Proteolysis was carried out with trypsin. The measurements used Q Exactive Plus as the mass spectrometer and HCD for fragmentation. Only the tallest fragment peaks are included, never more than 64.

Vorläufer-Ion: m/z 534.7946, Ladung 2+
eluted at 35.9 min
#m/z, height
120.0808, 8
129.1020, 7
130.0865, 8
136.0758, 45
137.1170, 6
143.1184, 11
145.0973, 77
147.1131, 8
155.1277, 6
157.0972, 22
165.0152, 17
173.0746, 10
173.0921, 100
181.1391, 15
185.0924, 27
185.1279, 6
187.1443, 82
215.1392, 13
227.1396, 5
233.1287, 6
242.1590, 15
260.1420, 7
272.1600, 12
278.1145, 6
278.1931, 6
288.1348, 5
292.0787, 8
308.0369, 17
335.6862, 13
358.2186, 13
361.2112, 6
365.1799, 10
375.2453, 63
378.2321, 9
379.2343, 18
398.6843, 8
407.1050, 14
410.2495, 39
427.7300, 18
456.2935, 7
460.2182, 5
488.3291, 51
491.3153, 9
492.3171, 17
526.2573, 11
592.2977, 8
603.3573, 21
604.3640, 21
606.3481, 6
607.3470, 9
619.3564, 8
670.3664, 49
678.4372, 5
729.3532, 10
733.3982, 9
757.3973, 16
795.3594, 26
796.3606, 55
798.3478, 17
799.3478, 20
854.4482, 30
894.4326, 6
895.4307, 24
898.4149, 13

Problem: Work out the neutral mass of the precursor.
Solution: The neutral mass is 1067.575 Da, from (m/z − 1.00728) × 2.

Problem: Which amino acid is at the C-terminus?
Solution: K (lysine).

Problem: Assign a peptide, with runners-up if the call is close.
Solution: {"TIPSPYPASK[Label:13C(6)15N(2)]": "99%"}

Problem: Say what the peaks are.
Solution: 155.1277 -> y1 +K[Label:13C(6)15N(2)], 242.1590 -> y2 +S, 410.2495 -> y4 +PA, 670.3664 -> y6 +PY, 335.6862 -> y6^2+, 757.3973 -> y7 +S, 854.4482 -> y8 +P, 427.7300 -> y8^2+, 215.1392 -> b2 +TI, 137.1170 -> y1-18, 187.1443 -> a2, 136.0758 -> imm(Y)

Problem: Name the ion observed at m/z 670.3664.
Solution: mz=670.3664; ion=y6; description=the last 6 residues (PYPASK), charge 1+

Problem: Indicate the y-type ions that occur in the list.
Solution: y1, y2, y4, y6, y7 and y8.